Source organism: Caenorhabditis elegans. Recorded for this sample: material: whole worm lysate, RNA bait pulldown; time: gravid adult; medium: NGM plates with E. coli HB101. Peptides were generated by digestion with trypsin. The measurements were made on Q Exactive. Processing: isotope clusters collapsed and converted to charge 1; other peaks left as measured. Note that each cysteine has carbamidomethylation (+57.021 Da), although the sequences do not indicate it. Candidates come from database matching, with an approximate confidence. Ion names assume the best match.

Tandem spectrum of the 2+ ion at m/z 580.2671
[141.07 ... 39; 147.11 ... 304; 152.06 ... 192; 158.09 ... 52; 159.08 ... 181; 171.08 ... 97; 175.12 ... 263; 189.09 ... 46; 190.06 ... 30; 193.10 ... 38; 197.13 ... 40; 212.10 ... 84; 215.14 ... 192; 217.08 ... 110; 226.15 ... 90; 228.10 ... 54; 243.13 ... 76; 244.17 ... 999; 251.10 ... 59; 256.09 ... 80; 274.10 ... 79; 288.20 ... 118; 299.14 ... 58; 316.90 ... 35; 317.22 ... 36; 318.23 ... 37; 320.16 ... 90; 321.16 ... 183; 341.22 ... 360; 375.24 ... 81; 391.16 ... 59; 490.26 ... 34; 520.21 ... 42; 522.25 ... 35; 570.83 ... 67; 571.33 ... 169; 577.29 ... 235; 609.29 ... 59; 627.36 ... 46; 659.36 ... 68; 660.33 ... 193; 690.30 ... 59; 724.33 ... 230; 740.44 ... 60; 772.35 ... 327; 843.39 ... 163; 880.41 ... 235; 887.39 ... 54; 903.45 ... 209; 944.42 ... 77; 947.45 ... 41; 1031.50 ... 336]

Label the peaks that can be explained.
147.11 is y1 +K | 244.17 is y2 +P | 609.29 is y5 +SYD | 772.35 is y6 +Y | 843.39 is y7 +A | 159.08 is b2 +AS | 226.15 is y2-18 | 141.07 is b2-18 | 299.14 is b4-18

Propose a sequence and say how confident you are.
1) ASGTAYSYDPK (very strong, 99%)

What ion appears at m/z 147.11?
The peak at m/z 147.11 comes from y1, that is, the last residue (K), charge 1+.

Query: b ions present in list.
b2.

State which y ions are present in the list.
y1, y2, y5, y6 and y7.

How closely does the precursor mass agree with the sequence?
theoretical_mz=580.2669; error=+0.3 ppm.